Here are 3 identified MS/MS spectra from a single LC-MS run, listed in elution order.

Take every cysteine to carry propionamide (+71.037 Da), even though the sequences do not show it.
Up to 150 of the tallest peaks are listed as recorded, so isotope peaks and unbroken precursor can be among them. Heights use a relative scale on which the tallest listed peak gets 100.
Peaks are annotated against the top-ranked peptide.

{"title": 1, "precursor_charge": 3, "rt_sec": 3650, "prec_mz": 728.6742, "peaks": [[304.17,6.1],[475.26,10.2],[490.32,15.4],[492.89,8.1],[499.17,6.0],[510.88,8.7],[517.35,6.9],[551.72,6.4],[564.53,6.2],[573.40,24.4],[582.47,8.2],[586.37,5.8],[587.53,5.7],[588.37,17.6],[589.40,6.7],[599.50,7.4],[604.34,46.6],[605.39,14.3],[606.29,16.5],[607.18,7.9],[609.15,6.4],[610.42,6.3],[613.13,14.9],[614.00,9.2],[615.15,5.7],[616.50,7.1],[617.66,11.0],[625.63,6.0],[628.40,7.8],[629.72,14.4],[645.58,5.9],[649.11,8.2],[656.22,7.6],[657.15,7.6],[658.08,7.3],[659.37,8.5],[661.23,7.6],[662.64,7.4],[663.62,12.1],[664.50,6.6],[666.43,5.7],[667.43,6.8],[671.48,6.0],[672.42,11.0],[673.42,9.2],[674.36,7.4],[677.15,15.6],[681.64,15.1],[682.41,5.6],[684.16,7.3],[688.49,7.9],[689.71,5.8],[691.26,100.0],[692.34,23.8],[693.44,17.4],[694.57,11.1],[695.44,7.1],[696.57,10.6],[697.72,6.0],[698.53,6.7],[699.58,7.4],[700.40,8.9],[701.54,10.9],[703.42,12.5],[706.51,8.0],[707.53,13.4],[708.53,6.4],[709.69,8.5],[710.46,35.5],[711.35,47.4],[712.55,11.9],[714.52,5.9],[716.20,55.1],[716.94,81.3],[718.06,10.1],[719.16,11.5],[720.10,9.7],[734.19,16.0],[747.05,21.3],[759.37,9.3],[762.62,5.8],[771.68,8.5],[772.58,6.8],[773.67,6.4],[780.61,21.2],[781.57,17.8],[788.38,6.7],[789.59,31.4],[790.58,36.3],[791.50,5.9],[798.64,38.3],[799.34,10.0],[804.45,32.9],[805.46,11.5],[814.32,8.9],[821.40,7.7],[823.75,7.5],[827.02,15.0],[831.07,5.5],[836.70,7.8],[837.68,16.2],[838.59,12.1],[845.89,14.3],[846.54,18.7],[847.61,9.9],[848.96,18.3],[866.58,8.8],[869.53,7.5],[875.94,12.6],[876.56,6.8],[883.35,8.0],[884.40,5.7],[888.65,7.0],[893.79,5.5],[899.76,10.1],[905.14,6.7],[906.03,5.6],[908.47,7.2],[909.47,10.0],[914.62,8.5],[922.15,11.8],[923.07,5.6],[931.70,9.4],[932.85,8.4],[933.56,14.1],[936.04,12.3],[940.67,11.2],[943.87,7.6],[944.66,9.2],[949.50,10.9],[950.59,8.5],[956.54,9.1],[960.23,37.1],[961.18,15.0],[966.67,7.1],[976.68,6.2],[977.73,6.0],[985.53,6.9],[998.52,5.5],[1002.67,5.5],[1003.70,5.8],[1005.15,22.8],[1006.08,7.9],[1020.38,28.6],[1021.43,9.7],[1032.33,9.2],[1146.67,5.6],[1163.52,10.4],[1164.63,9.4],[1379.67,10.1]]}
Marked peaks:
* 304.17 = y2+
* 475.26 = b4-H2O+ or b8++
* 490.32 = y4+
* 510.88 = y9++
* 582.47 = b10++
* 604.34 = y5+
* 605.39 = y5+ M+1
* 606.29 = b5+
* 607.18 = b5+ M+1
* 691.26 = y6+
* 692.34 = y6+ M+1
* 716.20 = b6-H2O+ or y13-H2O++
* 734.19 = b6+
* 747.05 = b13++
* 789.59 = y14++
* 790.58 = b14++
* 804.45 = y7+
* 805.46 = y7+ M+1
* 821.40 = b7+
* 845.89 = y15++
* 933.56 = y8+
* 940.67 = b17++
* 949.50 = b8+
* 950.59 = b8+ M+1
* 1005.15 = b18++
* 1020.38 = y9+
* 1021.43 = y9+ M+1
* 1163.52 = b10+
* 1164.63 = b10+ M+1
* 1379.67 = b12+
Peptide: EDTFLQSQTLSELSNDAER isolated at M+1, near certain

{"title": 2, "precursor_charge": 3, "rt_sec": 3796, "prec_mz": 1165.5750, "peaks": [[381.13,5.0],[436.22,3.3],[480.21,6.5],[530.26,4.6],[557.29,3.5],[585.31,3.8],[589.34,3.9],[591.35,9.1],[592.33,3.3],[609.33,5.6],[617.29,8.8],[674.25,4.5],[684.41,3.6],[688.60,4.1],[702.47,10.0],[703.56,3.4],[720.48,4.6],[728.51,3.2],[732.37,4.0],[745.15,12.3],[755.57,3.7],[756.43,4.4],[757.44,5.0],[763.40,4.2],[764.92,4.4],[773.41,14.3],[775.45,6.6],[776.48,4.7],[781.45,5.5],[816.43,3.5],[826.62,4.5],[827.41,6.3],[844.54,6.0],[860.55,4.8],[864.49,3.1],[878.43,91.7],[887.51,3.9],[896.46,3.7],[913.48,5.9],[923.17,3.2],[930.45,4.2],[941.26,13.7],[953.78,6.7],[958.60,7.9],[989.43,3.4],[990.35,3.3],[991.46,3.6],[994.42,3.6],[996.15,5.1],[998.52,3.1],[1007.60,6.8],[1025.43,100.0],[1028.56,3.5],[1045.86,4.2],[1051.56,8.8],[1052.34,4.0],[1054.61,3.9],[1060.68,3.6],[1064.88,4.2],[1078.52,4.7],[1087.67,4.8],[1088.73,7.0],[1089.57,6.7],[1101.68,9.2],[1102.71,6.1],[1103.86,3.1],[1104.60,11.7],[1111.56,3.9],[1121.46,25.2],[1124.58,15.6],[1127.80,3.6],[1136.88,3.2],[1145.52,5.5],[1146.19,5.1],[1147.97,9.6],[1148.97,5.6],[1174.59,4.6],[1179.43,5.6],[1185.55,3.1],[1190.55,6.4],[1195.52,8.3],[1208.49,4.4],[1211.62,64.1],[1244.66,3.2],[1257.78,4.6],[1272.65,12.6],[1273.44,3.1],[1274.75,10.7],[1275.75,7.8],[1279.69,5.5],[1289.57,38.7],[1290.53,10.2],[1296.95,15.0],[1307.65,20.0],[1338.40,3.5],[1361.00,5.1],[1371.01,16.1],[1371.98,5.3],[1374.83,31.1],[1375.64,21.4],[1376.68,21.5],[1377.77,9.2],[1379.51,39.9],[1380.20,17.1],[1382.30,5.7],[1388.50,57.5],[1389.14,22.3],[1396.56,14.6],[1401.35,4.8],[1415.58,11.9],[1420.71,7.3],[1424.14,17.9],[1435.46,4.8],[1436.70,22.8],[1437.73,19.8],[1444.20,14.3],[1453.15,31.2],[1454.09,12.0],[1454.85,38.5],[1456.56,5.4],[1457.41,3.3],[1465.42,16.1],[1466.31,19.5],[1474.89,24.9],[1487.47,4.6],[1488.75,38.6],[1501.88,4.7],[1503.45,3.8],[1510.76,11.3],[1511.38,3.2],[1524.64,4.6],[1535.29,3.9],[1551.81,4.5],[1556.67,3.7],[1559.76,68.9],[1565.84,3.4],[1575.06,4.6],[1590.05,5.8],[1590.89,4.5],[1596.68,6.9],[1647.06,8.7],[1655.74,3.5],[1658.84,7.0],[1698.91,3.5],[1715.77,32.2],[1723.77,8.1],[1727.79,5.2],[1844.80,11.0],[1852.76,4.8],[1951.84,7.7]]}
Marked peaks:
* 530.26 = b5-H2O+
* 591.35 = y6+
* 592.33 = y6+ M+1
* 702.47 = b7-H2O+
* 703.56 = b7-H2O+ M+1
* 720.48 = b7+
* 745.15 = y14++
* 775.45 = y8+
* 913.48 = b9-H2O+
* 1051.56 = b22-H2O++
* 1101.68 = y22-H2O++
* 1174.59 = b12+
* 1274.75 = y12+
* 1296.95 = b26++
* 1388.50 = y28++
* 1396.56 = b28++
* 1424.14 = y29++
* 1453.15 = b29++
* 1465.42 = y30-H2O++
* 1488.75 = y14+
* 1715.77 = b18-H2O+
Peptide: SFITVTAPNGGETINSGSTATITWNAQAIDGNTGK, very likely

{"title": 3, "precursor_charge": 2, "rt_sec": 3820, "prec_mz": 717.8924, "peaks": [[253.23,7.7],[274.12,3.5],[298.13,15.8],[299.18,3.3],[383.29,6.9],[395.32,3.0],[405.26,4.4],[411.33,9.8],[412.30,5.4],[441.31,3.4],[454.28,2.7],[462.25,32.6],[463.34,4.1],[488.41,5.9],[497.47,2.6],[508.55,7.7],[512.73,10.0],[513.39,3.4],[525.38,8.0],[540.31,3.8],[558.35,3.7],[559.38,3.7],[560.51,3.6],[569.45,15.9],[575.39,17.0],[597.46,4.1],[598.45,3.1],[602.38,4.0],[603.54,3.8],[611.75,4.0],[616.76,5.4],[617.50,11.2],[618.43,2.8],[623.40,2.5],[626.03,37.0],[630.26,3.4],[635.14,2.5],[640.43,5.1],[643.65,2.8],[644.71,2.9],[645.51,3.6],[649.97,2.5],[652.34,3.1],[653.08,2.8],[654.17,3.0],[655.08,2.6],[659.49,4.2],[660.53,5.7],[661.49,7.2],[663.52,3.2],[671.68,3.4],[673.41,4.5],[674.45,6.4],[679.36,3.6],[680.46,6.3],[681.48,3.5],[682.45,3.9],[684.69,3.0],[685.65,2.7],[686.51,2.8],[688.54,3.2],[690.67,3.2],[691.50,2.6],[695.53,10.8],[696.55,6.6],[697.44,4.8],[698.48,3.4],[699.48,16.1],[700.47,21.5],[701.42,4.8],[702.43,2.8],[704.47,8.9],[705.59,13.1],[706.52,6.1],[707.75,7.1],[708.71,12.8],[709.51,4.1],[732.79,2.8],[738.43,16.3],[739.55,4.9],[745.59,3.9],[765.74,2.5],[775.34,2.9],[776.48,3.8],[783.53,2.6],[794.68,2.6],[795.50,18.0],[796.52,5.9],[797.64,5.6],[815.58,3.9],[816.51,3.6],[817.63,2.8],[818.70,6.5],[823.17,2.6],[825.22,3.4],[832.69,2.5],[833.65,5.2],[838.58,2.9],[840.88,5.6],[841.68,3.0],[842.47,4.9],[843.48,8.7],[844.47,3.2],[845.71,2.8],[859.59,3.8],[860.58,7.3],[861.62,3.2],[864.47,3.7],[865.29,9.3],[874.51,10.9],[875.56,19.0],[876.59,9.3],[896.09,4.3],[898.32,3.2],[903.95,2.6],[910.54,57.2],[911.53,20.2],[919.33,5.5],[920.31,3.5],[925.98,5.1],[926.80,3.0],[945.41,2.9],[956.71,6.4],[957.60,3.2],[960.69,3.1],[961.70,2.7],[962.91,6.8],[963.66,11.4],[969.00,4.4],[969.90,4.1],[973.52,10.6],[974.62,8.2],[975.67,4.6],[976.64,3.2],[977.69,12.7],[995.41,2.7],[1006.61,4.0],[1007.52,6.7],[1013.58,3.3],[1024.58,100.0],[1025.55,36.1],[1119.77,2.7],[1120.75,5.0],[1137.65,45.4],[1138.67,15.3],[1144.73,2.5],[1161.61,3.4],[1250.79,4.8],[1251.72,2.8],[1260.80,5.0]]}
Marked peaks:
* 298.13 = b3+
* 405.26 = y3+
* 411.33 = b4+
* 462.25 = y4+
* 463.34 = y4+ M+1
* 512.73 = y9++
* 525.38 = b5+
* 558.35 = y5-NH3+
* 569.45 = y10++
* 575.39 = y5+
* 623.40 = b6-NH3+
* 626.03 = y11++
* 640.43 = b6+
* 738.43 = y6+
* 739.55 = y6+ M+1
* 795.50 = y7+
* 796.52 = y7+ M+1
* 842.47 = b8-H2O+
* 843.48 = b8-NH3+
* 844.47 = b8-NH3+ M+1
* 860.58 = b8+
* 861.62 = b8+ M+1
* 910.54 = y8+
* 911.53 = y8+ M+1
* 973.52 = b9+
* 974.62 = b9+ M+1
* 1007.52 = y9-NH3+
* 1013.58 = b10-NH3+
* 1024.58 = y9+
* 1025.55 = y9+ M+1
* 1137.65 = y10+
* 1138.67 = y10+ M+1
* 1161.61 = b11+
* 1250.79 = y11+
* 1251.72 = y11+ M+1
* 1260.80 = b12+
Peptide: IAILNN(deam)GYLGMVR, near certain

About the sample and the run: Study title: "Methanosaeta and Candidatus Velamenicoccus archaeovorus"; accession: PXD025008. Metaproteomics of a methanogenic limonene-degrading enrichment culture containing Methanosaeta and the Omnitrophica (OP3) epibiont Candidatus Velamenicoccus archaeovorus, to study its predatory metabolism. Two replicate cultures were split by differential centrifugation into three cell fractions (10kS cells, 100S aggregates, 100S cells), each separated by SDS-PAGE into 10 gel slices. Sample details: run type: fraction series; organism: Methanosaeta and Candidatus Velamenicoccus archaeovorus (enrichment culture); material: cells; medium: methanogenic medium with limonene as carbon source; extract: 10 000 S pellet (10kS cells); fraction: gel slice 02. Protein digestion was performed with trypsin. Fragment spectra were generated by CID and measured on LTQ Orbitrap Velos. Fragment m/z values are accurate only to about 0.5.